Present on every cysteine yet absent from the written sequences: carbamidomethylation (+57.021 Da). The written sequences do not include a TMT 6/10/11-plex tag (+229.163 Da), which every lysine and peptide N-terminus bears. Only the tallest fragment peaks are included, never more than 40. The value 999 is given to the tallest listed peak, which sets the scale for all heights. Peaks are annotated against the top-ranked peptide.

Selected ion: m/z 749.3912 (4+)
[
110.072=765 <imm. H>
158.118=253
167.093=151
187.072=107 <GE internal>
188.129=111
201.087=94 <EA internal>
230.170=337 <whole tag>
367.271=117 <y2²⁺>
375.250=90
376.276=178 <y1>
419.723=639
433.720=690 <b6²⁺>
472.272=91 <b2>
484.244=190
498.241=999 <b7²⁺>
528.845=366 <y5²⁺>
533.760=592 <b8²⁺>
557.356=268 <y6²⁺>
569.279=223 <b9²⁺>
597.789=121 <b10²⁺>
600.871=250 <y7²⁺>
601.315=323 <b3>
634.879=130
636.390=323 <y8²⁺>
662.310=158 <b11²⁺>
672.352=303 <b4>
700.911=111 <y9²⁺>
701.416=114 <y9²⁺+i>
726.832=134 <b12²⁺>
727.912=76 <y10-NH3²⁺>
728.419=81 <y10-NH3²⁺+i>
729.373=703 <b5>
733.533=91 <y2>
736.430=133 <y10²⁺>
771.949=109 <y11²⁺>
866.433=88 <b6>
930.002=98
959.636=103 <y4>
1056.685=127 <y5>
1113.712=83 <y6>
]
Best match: NQEAGHEAAGEEAAEASGPPEKK, 99%
Mods: only the fixed ones
Chemical formula: C118[13C]12H207N32[15N]3O45
Mass error: +1.9 ppm
Intensity explained: 83%
Cleavages seen: 20 of 22
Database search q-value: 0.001
Protein's organism: Mus musculus
Neutral mass: 2993.536 Da
Residues whose order the peaks leave open: N1-Q2, P20-E21

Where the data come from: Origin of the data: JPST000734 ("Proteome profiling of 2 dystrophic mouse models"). Taxon: Mus musculus. Sample details: strain: C57BL/6 background; material: tibialis anterior muscle; health: mixed: healthy and Duchenne muscular dystrophy models; time: 16 weeks of age; multiplexed genotypes: wild type, mdx, mdx52 (3 mice each); fraction: IEF fraction 49. Protease for the digest: trypsin. The instrument in this experiment was Q Exactive; ions were fragmented by HCD.